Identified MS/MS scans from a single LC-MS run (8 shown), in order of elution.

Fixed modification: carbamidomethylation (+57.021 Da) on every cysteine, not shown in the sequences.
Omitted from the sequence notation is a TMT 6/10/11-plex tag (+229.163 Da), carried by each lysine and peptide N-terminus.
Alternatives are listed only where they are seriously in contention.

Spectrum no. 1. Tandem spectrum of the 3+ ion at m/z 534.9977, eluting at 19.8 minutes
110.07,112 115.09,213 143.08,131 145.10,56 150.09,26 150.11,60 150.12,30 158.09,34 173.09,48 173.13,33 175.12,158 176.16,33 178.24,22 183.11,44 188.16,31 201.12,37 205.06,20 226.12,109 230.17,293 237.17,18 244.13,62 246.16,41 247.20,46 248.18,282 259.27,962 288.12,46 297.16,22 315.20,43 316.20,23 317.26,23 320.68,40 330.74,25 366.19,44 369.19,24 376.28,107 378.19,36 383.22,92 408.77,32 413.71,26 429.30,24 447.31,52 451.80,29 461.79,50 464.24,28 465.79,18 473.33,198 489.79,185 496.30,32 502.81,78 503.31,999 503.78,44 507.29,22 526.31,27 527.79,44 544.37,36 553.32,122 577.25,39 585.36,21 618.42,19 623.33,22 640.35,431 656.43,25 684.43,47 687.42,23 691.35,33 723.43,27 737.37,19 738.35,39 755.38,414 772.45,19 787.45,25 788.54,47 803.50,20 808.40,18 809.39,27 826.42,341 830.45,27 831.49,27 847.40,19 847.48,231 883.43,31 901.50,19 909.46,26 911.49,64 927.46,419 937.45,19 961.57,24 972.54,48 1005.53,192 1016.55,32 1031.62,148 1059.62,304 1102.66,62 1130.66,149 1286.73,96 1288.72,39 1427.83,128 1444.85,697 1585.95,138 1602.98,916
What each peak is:
376.28: y1 +K
473.33: y2 +P
237.17: y2 2+
544.37: y3 +A
787.45: y5 +NE
1016.55: y7 +TQ
408.77: b3 2+ +KTQ
465.79: b4 2+ +N
1059.62: b5 +E
1130.66: b6 +A
788.54: a3
1031.62: a5
1102.66: a6
1602.98: parent
230.17: intact tag
Top hit: KTQNEAPK
Confidence: high
Also possible: none
Calculated monoisotopic mass: 1601.9709 Da
Precursor error: +0.2 ppm
Explained intensity: 22%
Backbone bonds with an ion: 6 of 7
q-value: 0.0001
Protein match: Quinol oxidase subunit 2 (qoxA, P34957)
Position in protein: 240-247
Residues the ladder does not order: T2-Q3

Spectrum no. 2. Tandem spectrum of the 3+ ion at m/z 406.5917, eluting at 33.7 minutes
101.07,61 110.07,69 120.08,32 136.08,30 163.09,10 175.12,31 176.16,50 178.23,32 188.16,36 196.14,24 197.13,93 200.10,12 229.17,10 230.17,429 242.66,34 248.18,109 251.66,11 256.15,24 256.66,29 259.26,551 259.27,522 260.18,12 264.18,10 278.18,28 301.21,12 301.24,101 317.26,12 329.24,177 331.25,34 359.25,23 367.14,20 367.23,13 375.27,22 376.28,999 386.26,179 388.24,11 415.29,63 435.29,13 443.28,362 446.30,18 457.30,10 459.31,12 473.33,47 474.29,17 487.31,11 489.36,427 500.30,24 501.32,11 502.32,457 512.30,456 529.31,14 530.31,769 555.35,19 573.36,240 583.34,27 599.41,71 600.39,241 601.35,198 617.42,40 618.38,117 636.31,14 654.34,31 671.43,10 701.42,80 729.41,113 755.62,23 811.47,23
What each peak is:
376.28: y1 +K
489.36: y2 +I
617.42: y3 +Q
278.18: y6 3+ +GSA
329.24: b1 +V
386.26: b2 +G
443.28: b3 +G
530.31: b4 +S
601.35: b5 +A
729.41: b6 +Q
359.25: y1-NH3
599.41: y3-H2O
600.39: y3-NH3
671.43: y4-NH3
512.30: b4-H2O
583.34: b5-H2O
301.24: a1
415.29: a3
502.32: a4
573.36: a5
701.42: a6
200.10: int AQ
101.07: Imm-Q
230.17: intact tag
Top hit: VGGSAQIK
Confidence: very high
Also possible: none
Calculated monoisotopic mass: 1216.7545 Da
Precursor error: -1.0 ppm
Explained intensity: 71%
Backbone bonds with an ion: 7 of 7
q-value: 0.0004
Protein match: ATP synthase subunit alpha (atpA, P37808)
Position in protein: 366-373
Residues the ladder does not order: none

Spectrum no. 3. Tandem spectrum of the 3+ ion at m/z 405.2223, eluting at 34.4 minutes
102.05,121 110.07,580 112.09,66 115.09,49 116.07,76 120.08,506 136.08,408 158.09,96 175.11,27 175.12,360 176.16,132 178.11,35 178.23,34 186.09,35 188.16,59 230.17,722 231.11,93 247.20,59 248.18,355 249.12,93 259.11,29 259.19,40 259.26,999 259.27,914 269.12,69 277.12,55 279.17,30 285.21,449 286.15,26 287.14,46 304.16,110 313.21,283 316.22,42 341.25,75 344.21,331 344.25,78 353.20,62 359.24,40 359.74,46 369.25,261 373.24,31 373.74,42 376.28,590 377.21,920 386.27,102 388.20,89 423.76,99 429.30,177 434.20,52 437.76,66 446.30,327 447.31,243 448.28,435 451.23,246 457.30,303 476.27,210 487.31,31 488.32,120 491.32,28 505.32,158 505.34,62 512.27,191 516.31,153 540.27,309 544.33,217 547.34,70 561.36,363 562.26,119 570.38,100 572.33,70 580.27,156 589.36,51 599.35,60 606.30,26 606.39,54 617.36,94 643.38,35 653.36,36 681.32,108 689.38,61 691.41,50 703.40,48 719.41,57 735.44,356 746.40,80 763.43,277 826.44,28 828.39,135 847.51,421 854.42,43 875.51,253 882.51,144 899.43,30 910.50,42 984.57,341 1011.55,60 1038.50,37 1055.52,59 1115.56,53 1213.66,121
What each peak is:
175.12: y1 +R
304.16: y2 +E
451.23: y3 +F
580.27: y4 +E
681.32: y5 +T
828.39: y6 +F
386.27: b1 +R
763.43: b4 +FTE
910.50: b5 +F
158.09: y1-NH3
286.15: y2-H2O
287.14: y2-NH3
434.20: y3-NH3
562.26: y4-H2O
516.31: b2-NH3
617.36: b3-NH3
746.40: b4-NH3
505.34: a2
606.39: a3
735.44: a4
882.51: a5
1213.66: parent
102.05: Imm-E
112.09: Imm-R-NH3
120.08: Imm-F
230.17: intact tag
Top hit: RFTEFER
Confidence: very high
Also possible: none
Calculated monoisotopic mass: 1212.6454 Da
Precursor error: -0.3 ppm
Explained intensity: 25%
Backbone bonds with an ion: 6 of 6
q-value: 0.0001
Protein match: Catalase X (katX, P94377)
Position in protein: 466-472
Residues the ladder does not order: none

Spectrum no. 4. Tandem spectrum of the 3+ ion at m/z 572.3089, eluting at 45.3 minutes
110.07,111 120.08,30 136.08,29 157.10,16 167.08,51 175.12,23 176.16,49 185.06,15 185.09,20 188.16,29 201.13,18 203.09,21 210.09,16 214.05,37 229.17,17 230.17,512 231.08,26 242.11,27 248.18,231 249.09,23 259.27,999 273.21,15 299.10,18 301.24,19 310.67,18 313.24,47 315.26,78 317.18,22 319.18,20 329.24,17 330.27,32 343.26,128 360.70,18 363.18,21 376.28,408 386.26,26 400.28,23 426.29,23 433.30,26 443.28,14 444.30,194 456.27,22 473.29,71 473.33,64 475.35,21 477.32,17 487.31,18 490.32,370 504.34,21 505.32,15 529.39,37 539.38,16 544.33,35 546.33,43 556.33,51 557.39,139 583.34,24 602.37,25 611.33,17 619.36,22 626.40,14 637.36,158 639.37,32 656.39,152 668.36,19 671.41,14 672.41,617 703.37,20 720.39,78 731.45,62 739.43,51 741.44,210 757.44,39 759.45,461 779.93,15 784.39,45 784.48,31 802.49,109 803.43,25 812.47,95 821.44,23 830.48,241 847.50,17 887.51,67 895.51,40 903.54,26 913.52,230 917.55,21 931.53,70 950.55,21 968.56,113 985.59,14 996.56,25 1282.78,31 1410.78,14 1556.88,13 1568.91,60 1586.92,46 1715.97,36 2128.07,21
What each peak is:
376.28: y1 +K
490.32: y2 +N
637.36: y3 +M[Oxidation]
319.18: y3 2+
784.39: y4 +M[Oxidation]
343.26: b1 +I
444.30: b2 +T
557.39: b3 +I
672.41: b4 +D
759.45: b5 +S
830.48: b6 +A
931.53: b7 +T
473.29: y2-NH3
310.67: y3-NH3 2+
720.39: y4-CH4SO
821.44: y5-CH4SO
426.29: b2-H2O
539.38: b3-H2O
741.44: b5-H2O
812.47: b6-H2O
913.52: b7-H2O
315.26: a1
529.39: a3
731.45: a5
802.49: a6
903.54: a7
231.08: int TM[Oxidation]-H2O
249.09: int TM[Oxidation]
230.17: intact tag
Top hit: ITIDSATM[Oxidation]M[Oxidation]NK
Confidence: very high
Also possible: none
Calculated monoisotopic mass: 1713.9047 Da
Precursor error: +0.1 ppm
Explained intensity: 57%
Backbone bonds with an ion: 10 of 10
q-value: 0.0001
Protein match: 1-deoxy-D-xylulose 5-phosphate reductoisomerase (dxr, O31753)
Position in protein: 206-216
Residues the ladder does not order: none

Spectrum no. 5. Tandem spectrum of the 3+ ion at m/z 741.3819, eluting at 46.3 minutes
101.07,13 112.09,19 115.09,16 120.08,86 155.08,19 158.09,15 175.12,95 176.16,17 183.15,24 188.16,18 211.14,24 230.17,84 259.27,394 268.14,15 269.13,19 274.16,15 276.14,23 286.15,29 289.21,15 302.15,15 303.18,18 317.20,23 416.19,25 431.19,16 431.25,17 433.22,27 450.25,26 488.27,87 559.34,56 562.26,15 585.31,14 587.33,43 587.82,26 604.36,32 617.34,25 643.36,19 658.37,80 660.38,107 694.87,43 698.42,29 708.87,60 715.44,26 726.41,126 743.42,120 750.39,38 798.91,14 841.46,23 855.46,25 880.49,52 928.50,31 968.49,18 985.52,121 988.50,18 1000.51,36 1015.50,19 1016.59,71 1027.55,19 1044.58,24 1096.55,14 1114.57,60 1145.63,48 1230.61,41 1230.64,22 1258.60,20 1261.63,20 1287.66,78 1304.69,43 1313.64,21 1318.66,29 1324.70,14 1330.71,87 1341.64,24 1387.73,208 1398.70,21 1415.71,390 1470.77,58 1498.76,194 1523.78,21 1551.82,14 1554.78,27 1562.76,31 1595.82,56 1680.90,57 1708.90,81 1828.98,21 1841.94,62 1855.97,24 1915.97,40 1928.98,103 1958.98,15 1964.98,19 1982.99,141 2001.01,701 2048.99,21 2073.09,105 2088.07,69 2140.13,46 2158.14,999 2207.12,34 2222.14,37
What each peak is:
175.12: y1 +R
303.18: y2 +Q
450.25: y3 +F
660.38: y5 +PL
317.20: b1 +S
431.25: b3 +GG
488.27: b4 +G
587.33: b5 +V
1044.58: b9
1230.64: b11 +EG
1287.66: b12 +G
1562.76: b14 +QM[Oxidation]
158.09: y1-NH3
286.15: y2-NH3
433.22: y3-NH3
643.36: y5-NH3
743.42: y6-CH4SO
928.50: y8-CH4SO
985.52: y9-CH4SO
1114.57: y10-CH4SO
1261.63: y11-CH4SO
1318.66: y12-CH4SO
1415.71: y13-CH4SO
1841.94: y18-CH4SO
726.41: b6-NH3
880.49: b8-NH3
1027.55: b9-NH3
1398.70: b13-NH3
1498.76: b14-CH4SO
1595.82: b15-CH4SO
1708.90: b16-CH4SO
1855.97: b17-CH4SO
1015.50: b18-H2O 2+
289.21: a1
559.34: a5
1016.59: a9
2222.14: parent
302.15: int PGF
431.19: int PGFE
101.07: Imm-Q
112.09: Imm-R-NH3
120.08: Imm-F
230.17: intact tag
Top hit: SGGGVRPGFEGGQM[Oxidation]PLFQR
Confidence: very high
Also possible: none
Calculated monoisotopic mass: 2221.1265 Da
Precursor error: -1.2 ppm
Explained intensity: 38%
Backbone bonds with an ion: 11 of 18
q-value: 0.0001
Protein match: Large ribosomal subunit protein uL15 (rplO, P19946)
Position in protein: 42-60
Residues the ladder does not order: R6-F9, E10-G11, Q13-M14, P15-L16

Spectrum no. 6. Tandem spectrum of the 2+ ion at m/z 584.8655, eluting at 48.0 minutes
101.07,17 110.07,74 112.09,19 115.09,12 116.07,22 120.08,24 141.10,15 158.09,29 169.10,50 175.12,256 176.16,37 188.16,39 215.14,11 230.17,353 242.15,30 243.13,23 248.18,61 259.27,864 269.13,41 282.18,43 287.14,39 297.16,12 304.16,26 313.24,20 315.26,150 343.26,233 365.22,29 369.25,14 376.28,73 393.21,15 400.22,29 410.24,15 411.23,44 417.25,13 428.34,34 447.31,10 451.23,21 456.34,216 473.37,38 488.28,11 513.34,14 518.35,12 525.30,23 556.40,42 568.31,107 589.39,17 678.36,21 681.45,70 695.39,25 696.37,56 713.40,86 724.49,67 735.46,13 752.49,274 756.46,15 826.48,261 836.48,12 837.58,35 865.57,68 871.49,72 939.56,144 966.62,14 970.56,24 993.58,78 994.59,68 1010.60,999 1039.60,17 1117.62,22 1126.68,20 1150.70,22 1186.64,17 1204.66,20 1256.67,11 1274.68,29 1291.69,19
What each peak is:
175.12: y1 +R
304.16: y2 +E
417.25: y3 +I
488.28: y4 +A
713.40: y6 +QP
826.48: y7 +I
343.26: b1 +L
456.34: b2 +I
681.45: b4 +QP
752.49: b5 +A
865.57: b6 +I
158.09: y1-NH3
287.14: y2-NH3
400.22: y3-NH3
568.31: y5-NH3
695.39: y6-H2O
696.37: y6-NH3
735.46: b5-NH3
315.26: a1
428.34: a2
556.40: a3
724.49: a5
837.58: a6
282.18: int PAI
297.16: int QPA
410.24: int IQPA
411.23: int PAIE
101.07: Imm-Q
112.09: Imm-R-NH3
230.17: intact tag
Top hit: LIQPAIER
Confidence: very high
Also possible: none
Calculated monoisotopic mass: 1167.7178 Da
Precursor error: -1.2 ppm
Explained intensity: 45%
Backbone bonds with an ion: 6 of 7
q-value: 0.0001
Protein match: Uncharacterized protein YdcI (ydcI, O31489)
Position in protein: 280-287
Residues the ladder does not order: Q3-P4
Likely co-fragmented peptide: RIAADDVFSSHM[Oxidation]AVAAAK, charge 4, m/z 584.32; its peaks: y1 376.28, y2 447.31, y3 518.35, y4 589.39, b5 756.46, b6 871.49, b7 970.56, b8 1117.62, b9 1204.66, b10 1291.69

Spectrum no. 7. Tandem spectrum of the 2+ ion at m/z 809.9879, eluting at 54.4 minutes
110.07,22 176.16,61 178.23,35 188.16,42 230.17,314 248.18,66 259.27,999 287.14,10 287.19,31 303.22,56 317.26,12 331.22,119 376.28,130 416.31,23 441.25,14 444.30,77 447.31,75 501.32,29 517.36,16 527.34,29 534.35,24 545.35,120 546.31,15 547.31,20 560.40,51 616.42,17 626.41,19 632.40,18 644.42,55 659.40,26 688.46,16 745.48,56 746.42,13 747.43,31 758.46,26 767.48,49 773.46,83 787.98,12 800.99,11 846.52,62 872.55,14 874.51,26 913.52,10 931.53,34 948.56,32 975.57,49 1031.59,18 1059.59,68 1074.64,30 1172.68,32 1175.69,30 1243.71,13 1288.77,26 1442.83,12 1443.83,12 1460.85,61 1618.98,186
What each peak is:
376.28: y1 +K
447.31: y2 +A
560.40: y3 +L
688.46: y4 +Q
745.48: y5 +G
846.52: y6 +T
975.57: y7 +E
1074.64: y8 +V
1175.69: y9 +T
1288.77: y10 +L
331.22: b1 +T
444.30: b2 +L
545.35: b3 +T
644.42: b4 +V
773.46: b5 +E
874.51: b6 +T
931.53: b7 +G
1059.59: b8 +Q
1172.68: b9 +L
1243.71: b10 +A
527.34: b3-H2O
626.41: b4-H2O
913.52: b7-H2O
303.22: a1
416.31: a2
517.36: a3
616.42: a4
1031.59: a8
800.99: parent-H2O 2+
1618.98: parent
287.14: int TGQ
230.17: intact tag
Top hit: TLTVETGQLAK
Confidence: high
Also possible: none
Calculated monoisotopic mass: 1617.9707 Da
Precursor error: -5.8 ppm
Explained intensity: 53%
Backbone bonds with an ion: 10 of 10
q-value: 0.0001
Protein match: Polyribonucleotide nucleotidyltransferase (pnp, P50849)
Position in protein: 16-26
Residues the ladder does not order: none

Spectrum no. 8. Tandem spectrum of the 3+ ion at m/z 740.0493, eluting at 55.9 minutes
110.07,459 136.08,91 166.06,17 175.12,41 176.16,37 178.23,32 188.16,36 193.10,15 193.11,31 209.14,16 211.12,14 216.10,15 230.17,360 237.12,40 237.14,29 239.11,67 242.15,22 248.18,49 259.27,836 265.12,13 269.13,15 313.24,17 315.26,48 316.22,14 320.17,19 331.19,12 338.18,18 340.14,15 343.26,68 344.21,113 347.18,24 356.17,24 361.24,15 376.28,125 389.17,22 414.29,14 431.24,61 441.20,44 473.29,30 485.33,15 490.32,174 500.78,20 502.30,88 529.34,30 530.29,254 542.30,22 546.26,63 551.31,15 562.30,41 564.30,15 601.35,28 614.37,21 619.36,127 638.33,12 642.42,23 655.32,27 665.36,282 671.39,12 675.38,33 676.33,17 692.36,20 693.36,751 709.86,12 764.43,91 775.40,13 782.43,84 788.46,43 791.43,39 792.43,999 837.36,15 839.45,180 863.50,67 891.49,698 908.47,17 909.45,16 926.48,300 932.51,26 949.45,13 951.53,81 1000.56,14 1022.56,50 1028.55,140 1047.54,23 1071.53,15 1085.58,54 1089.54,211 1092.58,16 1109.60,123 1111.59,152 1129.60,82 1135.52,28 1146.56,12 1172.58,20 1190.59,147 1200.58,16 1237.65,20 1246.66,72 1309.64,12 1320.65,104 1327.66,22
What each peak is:
376.28: y1 +K
490.32: y2 +N
619.36: y3 +E
782.43: y4 +Y
839.45: y5 +G
926.48: y6 +S
1089.54: y7 +Y
1190.59: y8 +T
1327.66: y9 +H
344.21: b1 +N
530.29: b2 +W
693.36: b3 +Y
792.43: b4 +V
891.49: b5 +V
1028.55: b6 +H
1129.60: b7 +T
473.29: y2-NH3
601.35: y3-H2O
908.47: y6-H2O
909.45: y6-NH3
1071.53: y7-H2O
1172.58: y8-H2O
1309.64: y9-H2O
655.32: y9-H2O 2+
676.33: b3-NH3
775.40: b4-NH3
1111.59: b7-H2O
709.86: b10-H2O 2+
316.22: a1
502.30: a2
665.36: a3
764.43: a4
863.50: a5
1000.56: a6
209.14: int VH-CO
211.12: int HT-CO
237.12: int TY-CO
237.14: int VH
239.11: int HT
265.12: int TY
320.17: int VHT-H2O
338.18: int VHT
110.07: Imm-H
136.08: Imm-Y
230.17: intact tag
Top hit: NWYVVHTYSGYENK
Confidence: very high
Also possible: none
Calculated monoisotopic mass: 2217.1260 Da
Precursor error: +0.0 ppm
Explained intensity: 71%
Backbone bonds with an ion: 13 of 13
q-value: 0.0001
Protein match: Transcription termination/antitermination protein NusG (nusG, Q06795)
Position in protein: 4-17
Residues the ladder does not order: none

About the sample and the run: organism=Bacillus subtilis PY79. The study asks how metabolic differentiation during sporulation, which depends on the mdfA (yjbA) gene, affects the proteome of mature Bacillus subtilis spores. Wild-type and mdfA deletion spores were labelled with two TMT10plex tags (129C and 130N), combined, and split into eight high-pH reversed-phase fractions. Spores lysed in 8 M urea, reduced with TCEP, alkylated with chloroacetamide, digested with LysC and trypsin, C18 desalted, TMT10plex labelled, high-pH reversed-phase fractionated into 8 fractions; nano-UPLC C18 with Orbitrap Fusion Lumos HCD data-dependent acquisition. Sample details: strain: PY79; material: mature spores; extract: high pH reversed-phase peptide fraction; fraction: 5. Proteins were cut into peptides with trypsin.